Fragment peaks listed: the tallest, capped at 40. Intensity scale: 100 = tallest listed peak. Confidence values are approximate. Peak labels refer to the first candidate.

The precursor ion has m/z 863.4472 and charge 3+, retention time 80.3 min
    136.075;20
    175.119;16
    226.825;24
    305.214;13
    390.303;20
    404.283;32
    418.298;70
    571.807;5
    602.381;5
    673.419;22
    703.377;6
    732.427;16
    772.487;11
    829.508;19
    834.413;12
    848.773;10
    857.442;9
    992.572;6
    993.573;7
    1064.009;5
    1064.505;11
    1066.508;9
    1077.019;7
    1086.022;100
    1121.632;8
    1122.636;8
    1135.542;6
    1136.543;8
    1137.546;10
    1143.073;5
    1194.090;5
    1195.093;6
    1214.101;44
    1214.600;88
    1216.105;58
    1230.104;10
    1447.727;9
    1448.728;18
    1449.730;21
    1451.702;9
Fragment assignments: -
Best match: no confident match
Precursor neutral mass: 2587.320 Da

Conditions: The digesting enzyme was trypsin. Mass spectrometer used: Orbitrap Fusion Lumos.